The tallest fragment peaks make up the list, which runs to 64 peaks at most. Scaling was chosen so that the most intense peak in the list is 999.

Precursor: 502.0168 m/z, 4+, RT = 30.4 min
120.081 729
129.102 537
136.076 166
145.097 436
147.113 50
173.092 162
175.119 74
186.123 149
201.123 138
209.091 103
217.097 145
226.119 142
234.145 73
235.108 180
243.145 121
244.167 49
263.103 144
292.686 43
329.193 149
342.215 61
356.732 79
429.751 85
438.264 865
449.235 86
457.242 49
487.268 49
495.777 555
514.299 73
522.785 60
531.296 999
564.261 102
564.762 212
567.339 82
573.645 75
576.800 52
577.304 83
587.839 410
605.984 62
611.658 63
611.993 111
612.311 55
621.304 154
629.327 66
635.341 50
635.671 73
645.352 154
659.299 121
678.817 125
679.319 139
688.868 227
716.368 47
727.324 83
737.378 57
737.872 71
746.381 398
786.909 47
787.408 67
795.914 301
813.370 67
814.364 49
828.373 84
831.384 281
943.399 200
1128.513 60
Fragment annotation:
ion	m/z
y5++	292.686
y6++	356.732
y7++	438.264
y8++	495.777
y9++	531.296
y10++	587.839
y11++	645.352
y12++	688.868
y13++	746.381
y14++	795.914
y15+++	573.645
y16+++	611.658
y17+++	635.341
b2	173.092
b5	514.299
b6	629.327
b7	716.368
b8	831.384
y2-H2O	226.119
y5-NH3	567.339
y7-NH3++	429.751
y8-NH3++	487.268
y9-NH3++	522.785
y13-H2O++	737.378
y13-NH3++	737.872
y14-H2O++	786.909
y14-NH3++	787.408
b6-NH3	612.311
b8-H2O	813.370
b8-NH3	814.364
a2	145.097
internal NK	243.145
internal NKV	342.215
internal NKVD	457.242
imm(Y)	136.076
y16+++ M+1	611.993
y17+++ M+1	635.671
Peptide call: TANKVDSDLADYKLRAQP, 99%
Theoretical neutral mass: 2004.0276 Da; Share of listed intensity explained: 62%; Source protein: Phosphatidylinositol polyphosphate 5-phosphatase type IV (INPP5E, Q9NRR6); Location: 208-225; Species: Homo sapiens

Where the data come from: The biological source of the sample is Homo sapiens. Method used for fragmentation: HCD.